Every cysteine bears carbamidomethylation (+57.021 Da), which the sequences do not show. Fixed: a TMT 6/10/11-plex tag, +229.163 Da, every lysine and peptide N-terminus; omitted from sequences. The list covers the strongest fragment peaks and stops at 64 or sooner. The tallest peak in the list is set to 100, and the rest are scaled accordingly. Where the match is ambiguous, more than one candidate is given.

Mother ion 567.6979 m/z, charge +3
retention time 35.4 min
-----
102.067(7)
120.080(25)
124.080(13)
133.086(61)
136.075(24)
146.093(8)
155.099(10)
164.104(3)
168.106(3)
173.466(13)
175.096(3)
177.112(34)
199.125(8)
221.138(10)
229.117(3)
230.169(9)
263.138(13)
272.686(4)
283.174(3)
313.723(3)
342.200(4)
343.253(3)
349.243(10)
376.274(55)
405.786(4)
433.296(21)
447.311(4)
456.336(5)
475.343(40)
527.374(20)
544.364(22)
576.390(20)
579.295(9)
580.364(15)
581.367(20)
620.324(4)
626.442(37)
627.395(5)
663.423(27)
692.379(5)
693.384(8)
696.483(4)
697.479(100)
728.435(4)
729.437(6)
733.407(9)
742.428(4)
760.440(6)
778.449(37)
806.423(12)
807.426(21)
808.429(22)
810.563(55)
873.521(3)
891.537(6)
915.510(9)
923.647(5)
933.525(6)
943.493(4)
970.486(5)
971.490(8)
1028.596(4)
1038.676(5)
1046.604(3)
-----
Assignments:
y1	376.274
y2	475.343
y3	576.390
y4	663.423
y5	778.449
y6	891.537
b1	343.253
b2	456.336
b3	527.374
b4	626.442
b5	697.479
b6	810.563
b7	923.647
b8	1038.676
y5-H2O	760.440
y6-H2O	873.521
internal-LD	229.117
internal-LLD	342.200
tag ion	230.169
Interpretation: LLAVALLDSTVK
P(correct): 90%
Mods: only the fixed ones | Formula: C73[13C]8H143N15[15N]2O21 | Precursor error: -7.9 ppm | Share of listed intensity explained: 47% | Bonds covered: 11 of 11 | Protein: Small-subunit processome Utp12 domain-containing protein (CTHT_0003430, G0RZL9) | Protein's organism: Chaetomium thermophilum | Precursor neutral mass: 1700.072 Da | Stretches of unproven order: none
Another precursor seems to contribute: AFDGLLSLIPAK (3+), giving y2 447.311, y3 544.364, b4 620.324, b5 733.407, b7 933.525, b8 1046.604

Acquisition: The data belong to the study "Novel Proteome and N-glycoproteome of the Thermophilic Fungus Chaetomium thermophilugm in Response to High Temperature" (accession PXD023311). Sampled organism(s): Thermochaetoides thermophila. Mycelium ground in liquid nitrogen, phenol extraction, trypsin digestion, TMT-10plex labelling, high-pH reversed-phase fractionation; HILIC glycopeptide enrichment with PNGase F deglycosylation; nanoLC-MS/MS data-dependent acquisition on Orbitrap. Conditions of this sample: strain: CGMCC 3.17990; material: mycelium; medium: CCM medium; time: 3 days growth; temperature: 30, 50 and 55 °C mixed in one TMT set; fraction: 9. Proteins were proteolysed with trypsin. Instrument = Q Exactive Plus; fragmentation = HCD.